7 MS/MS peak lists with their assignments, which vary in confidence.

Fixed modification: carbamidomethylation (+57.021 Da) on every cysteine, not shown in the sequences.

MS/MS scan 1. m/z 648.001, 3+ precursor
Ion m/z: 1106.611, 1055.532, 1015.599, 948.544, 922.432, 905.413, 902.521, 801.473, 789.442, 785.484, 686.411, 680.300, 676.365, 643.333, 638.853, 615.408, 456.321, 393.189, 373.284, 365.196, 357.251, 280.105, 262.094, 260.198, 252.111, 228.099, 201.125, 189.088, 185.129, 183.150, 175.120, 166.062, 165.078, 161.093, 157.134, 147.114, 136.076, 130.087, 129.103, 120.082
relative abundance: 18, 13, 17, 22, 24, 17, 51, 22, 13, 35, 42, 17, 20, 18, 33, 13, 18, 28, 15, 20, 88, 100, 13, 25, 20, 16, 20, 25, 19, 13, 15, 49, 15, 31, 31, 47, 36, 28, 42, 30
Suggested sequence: ALTTEEIEEHLTAISER
Confidence in the match: 90%
Elemental formula: C82H136N22O32 | Backbone bonds with an ion: 5 of 16 | Order taken from the database: A1-L2, T3-E8, E9-H10, T12-E16
Peak identities:
a2	157.134
y6	676.365
b2	185.129
y1	175.120
y9	1055.532
y7	789.442

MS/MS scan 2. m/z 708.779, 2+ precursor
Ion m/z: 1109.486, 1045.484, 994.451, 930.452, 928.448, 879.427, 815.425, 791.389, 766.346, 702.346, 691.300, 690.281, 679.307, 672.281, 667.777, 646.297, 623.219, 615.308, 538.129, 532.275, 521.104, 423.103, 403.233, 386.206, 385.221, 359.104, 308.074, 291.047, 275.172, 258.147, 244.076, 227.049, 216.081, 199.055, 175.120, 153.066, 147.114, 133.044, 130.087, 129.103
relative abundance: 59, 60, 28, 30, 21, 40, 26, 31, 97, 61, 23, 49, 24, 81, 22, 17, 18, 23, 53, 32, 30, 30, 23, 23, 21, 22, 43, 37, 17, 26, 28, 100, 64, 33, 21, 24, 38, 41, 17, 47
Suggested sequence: CM(ox)DDLSM(ox)EQQK
Confidence in the match: 99%
Elemental formula: C53H89N15O24S3 | Backbone bonds with an ion: 9 of 10 | Order taken from the database: C1-M2
Peak identities:
y6	766.346
y6-CH4SO	702.346
y9-CH4SO	1045.484
y9	1109.486
b4	538.129
y1-H2O	129.103
b2	308.074
a1	133.044
y7	879.427
y1	147.114
y4	532.275
y8-CH4SO	930.452
b3	423.103
y8	994.451
b2-CH4SO	244.076
y7-CH4SO	815.425
y2-NH3	258.147
y5	679.307
y5-CH4SO	615.308
y3-NH3	386.206
y3	403.233
b3-CH4SO	359.104
y3-H2O	385.221
y2	275.172
y1-NH3	130.087

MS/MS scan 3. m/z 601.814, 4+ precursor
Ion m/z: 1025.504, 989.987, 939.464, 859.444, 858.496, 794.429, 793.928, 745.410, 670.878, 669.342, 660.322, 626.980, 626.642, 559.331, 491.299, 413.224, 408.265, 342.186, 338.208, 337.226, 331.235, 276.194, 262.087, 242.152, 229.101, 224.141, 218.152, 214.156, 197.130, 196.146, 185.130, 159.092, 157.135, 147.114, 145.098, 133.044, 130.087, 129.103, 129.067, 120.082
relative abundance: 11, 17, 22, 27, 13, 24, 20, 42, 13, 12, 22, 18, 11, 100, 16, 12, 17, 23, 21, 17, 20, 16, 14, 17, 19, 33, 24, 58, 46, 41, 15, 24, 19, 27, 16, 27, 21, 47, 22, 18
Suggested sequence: QIIATCMNDQKDKLWPMLAK
Confidence in the match: 99%
Elemental formula: C105H174N28O30S3 | Backbone bonds with an ion: 12 of 19 | Protein's organism: Arabidopsis thaliana | Order taken from the database: Q1-I2, N8-K13, P16-M17
Peak identities:
y5	559.331
a2	214.156
y1-H2O	129.103
y6	745.410
b2-H2O	224.141
y1	147.114
Imm-C(cam)	133.044
y14^2	859.444
Imm-W	159.092
y13^2 13C	794.429
y2	218.152
int. PML	342.186
y16^3	660.322
y15^2	939.464
b3-NH3	338.208
y1-NH3	130.087
y3	331.235
y13^2	793.928
int. IA-CO	157.135
int. PM	229.101
y15^3 13C	626.980
b4-H2O	408.265
b3-H2O	337.226
y16^2	989.987
b2	242.152
int. IA	185.130
int. TC	262.087
y11-NH3^2	670.878
y7	858.496
b6-H2O	669.342
int. PMLA	413.224
y17^2	1025.504
y15^3	626.642

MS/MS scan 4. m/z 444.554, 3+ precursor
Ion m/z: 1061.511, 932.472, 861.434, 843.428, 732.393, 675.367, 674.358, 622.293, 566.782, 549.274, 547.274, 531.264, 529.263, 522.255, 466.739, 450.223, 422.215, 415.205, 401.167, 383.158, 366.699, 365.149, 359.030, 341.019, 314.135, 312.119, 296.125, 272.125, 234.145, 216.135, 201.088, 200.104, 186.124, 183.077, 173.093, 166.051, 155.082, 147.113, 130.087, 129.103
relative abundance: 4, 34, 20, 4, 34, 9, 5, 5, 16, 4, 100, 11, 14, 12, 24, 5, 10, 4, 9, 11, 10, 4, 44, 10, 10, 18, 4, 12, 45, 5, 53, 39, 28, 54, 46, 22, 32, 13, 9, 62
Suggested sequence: AQAEAEGKPSESK
Confidence in the match: 99%
Elemental formula: C54H90N16O23 | Backbone bonds with an ion: 10 of 12 | Order taken from the database: A1-Q2, S10-E11
Peak identities:
y5	547.274
y1-H2O	129.103
b2-NH3	183.077
int. AE	201.088
y3-H2O^2	173.093
y2	234.145
b2	200.104
y7	732.393
y9	932.472
int. GK	186.124
y9^2	466.739
y8	861.434
y11^2	566.782
y5-H2O	529.263
y1	147.113
int. AEA	272.125
y10-H2O^2	522.255
y10^2	531.264
b4-NH3	383.158
y7^2	366.699
y8-H2O^2	422.215
int. PSE	314.135
y1-NH3	130.087
int. AEAE	401.167
y6	675.367
y4	450.223
y2-H2O	216.135
y12-NH3^2	622.293
y10	1061.511
int. PSE-H2O	296.125
y8-H2O	843.428

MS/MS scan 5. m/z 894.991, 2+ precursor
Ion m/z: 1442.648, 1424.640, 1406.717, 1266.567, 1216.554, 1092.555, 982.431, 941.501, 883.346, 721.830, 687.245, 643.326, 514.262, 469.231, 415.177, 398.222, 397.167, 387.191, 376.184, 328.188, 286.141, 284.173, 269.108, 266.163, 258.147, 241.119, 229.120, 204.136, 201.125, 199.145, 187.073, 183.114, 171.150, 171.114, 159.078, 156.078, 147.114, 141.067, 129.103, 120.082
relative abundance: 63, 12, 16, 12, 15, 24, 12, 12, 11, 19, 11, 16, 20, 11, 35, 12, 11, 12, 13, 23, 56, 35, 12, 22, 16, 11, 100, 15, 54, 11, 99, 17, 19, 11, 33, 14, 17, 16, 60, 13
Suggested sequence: VAVIGSGISGAVCASTLAR
Confidence in the match: 60%
Could also be: anything else (40%)
Peak identities:
y11	1092.555
y15	1406.717
b2	171.114

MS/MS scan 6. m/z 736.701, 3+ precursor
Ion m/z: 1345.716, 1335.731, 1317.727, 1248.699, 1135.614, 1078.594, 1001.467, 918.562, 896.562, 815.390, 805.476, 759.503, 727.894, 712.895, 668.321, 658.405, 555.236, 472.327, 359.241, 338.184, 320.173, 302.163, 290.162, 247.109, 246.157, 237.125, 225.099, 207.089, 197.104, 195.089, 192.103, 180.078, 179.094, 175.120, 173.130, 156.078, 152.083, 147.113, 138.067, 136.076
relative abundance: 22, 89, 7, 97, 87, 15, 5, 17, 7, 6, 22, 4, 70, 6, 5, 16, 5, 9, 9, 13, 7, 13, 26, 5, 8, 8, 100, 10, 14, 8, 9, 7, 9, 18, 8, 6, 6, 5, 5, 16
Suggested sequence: YTEDM(ox)ELDDAIHTAILTLK
Confidence in the match: 60%
Could also be: anything else (40%)
Peak identities:
Imm-Y	136.076
a2	237.125
y8	896.562
y1	147.113
b2-H2O	247.109
y7	759.503

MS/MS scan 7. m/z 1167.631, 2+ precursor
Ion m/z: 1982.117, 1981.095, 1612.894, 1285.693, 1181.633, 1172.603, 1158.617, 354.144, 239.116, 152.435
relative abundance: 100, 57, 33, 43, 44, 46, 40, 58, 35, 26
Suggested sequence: HTDPGTITLLLQDQVGGLQATR
Confidence in the match: 60%
Could also be: anything else (40%)
Peak identities:
b3	354.144
y19	1981.095
y11	1172.603
y12	1285.693
parent-H2O^2	1158.617
b2	239.116
y15	1612.894

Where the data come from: Sample: Arabidopsis thaliana. Peptides were produced with trypsin as the protease. Instrument used: Q Exactive.